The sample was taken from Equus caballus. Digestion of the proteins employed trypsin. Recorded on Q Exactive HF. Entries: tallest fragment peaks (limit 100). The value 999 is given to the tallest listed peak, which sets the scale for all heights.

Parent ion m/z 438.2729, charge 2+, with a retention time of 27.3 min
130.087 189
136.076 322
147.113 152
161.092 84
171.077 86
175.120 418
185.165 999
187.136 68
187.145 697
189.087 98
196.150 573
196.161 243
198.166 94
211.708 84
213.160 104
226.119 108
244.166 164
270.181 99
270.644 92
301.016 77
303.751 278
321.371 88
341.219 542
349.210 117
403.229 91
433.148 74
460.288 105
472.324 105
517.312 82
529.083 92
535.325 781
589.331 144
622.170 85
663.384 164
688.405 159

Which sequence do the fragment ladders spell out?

Precursor at m/z 438.2729 and 2+, hence neutral mass 874.531 Da.

y ions in order from the C-terminus, measured from water plus a proton (19.018):
y1 147.113: +128.095 = K
y2 244.166: +97.053 = P
y(n) 663.384: +419.218 = a gap (residues unknown)
Between the last y ion and the whole peptide (MH+): 212.15 = a mass that would fit L/I + V

From a start of one proton (1.007), the b ions read from the N-terminal end:
b2 213.160: +212.153 = a mass that would fit L/I + V
b3 270.181: +57.021 = G
b4 341.219: +71.038 = A
b6 535.325: +194.106 = tentatively P + P
(MH+ - H2O) less the final b ion: 322.20 = a gap (residues unknown)

Between the cleavages of b 535.325 and y 244.166, by the precursor mass: 97.05 = P

Together the steps give [212.153 Da]GA[194.106 Da]PPK, with each open stretch written as its mass.

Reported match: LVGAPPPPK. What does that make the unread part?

212.153: LV, 212.152 by calculation
194.106: PP, 194.106 by calculation
The peptide's calculated mass is 874.528 Da.

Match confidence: 99%
Ion assignments:
147.113 → y1
244.166 → y2
663.384 → y7
213.160 → b2
270.181 → b3
341.219 → b4
535.325 → b6
130.087 → y1-NH3
589.331 → y6-NH3
517.312 → b6-H2O
185.165 → a2
226.119 → internal GAP